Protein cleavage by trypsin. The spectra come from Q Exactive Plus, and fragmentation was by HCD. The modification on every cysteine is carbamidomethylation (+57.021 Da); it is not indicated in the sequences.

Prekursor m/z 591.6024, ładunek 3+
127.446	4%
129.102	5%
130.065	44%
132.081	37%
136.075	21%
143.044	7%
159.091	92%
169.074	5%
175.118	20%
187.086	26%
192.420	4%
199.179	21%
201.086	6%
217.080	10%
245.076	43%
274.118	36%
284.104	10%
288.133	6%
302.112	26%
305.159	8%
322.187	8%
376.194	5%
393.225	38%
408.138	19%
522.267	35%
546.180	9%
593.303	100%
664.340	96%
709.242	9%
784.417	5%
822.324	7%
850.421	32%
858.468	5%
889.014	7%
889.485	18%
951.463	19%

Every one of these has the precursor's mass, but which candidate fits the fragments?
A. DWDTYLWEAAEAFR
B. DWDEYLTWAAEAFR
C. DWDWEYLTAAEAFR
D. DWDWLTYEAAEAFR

The answer is B, DWDEYLTWAAEAFR. b and y ions matched in the spectrum: 7 for A, 12 for B, 7 for C and 7 for D.

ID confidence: 99%
Assignments:
593.303 y5
664.340 y6
159.091 immonium W
245.076 internal DE
393.225 y3
274.118 a2
522.267 y4
850.421 y7
302.112 b2
136.075 immonium Y
175.118 y1
951.463 y8
408.138 internal DEY
217.080 internal DE-CO
284.104 b2-H2O
546.180 b4
709.242 b5
305.159 y2-NH3
322.187 y2
822.324 b6
288.133 internal TW
201.086 internal AE
376.194 y3-NH3